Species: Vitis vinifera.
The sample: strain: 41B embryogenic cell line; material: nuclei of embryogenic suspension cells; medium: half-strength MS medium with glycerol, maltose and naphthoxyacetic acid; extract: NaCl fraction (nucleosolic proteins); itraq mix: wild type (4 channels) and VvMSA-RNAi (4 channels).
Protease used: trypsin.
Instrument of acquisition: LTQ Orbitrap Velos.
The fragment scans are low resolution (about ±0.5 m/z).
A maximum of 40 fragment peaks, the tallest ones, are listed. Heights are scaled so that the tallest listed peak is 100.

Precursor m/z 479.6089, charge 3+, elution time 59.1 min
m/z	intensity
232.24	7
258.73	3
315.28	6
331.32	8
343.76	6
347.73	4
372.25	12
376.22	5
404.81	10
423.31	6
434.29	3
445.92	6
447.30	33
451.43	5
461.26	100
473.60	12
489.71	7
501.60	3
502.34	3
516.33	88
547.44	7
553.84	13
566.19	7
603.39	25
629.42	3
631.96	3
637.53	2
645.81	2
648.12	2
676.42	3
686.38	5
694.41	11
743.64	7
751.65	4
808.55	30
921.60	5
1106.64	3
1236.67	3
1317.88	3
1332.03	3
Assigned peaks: b6++ at 461.26, y5+ at 516.33, b5+ at 808.55, b9++ at 603.39, b8++ at 553.84, y8++ at 372.25, parent-H2O+++ at 473.60, b3+ at 694.41, b5++ at 404.81, y3+ at 331.32, y2+ at 232.24, b2+ at 547.44, y8+ at 743.64, y7++ at 343.76, y9++ at 445.92, y6++ at 315.28, y7+ at 686.38, b6+ at 921.60, b4+ at 751.65, y10++ at 502.34, b10++ at 631.96, b8+ at 1106.64, y6+ at 629.42, y5++ at 258.73, b3-H2O+ at 676.42, b1+ at 434.29
Suggested sequence: [+304.2054]-ELFGGIGQVGR
ID confidence: 99%
Elemental formula: C57[13C]7H105N18[15N]O18
Intensity explained: 82%
Bond coverage: 9 of 10